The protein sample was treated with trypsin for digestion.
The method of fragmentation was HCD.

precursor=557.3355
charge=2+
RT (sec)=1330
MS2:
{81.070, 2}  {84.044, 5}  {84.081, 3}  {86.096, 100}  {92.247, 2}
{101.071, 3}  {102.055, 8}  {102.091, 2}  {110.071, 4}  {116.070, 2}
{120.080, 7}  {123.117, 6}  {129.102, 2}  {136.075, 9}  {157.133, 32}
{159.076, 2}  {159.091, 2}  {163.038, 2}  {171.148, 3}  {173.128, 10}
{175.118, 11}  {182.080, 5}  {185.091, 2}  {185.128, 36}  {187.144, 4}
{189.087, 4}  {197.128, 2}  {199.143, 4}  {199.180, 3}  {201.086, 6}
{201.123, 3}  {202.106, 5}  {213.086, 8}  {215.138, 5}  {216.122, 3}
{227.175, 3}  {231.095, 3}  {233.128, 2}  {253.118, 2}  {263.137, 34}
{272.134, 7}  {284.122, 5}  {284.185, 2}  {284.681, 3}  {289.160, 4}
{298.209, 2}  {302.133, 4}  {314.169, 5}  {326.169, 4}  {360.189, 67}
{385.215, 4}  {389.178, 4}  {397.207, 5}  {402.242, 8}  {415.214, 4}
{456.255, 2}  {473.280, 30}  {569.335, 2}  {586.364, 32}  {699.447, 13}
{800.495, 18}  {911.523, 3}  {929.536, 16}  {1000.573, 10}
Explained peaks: imm. E-H2O = 84.044; imm. L/I = 86.096; imm. E = 102.055; a2 = 157.133; y1 = 175.118; b2 = 185.128; int(TL-CO) = 187.144; int(TL-H2O) = 197.128; int(LI-CO) = 199.180; int(AE) = 201.086; int(ET-H2O) = 213.086; int(TL) = 215.138; int(LI) = 227.175; int(ET) = 231.095; y2-NH3 = 272.134; int(AET-H2O) = 284.122; y2 = 289.160; int(LIA) = 298.209; int(AET) = 302.133; b3 = 314.169; y3-NH3 = 385.215; b4-H2O = 397.207; y3 = 402.242; b4 = 415.214; y4-NH3 = 456.255; y4 = 473.280; y5-NH3 = 569.335; y5 = 586.364; y6 = 699.447; y7 = 800.495; y8-H2O = 911.523; y8 = 929.536; y9 = 1000.573
Best candidate: LAETLIALNR - almost certain, 99%
Modifications: none
Calculated mass: 1112.6554 Da
Explained intensity: 66%
Backbone bonds with an ion: 9 of 9
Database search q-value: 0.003
Specificity: one end was not made by the enzyme
Stretches of unproven order: none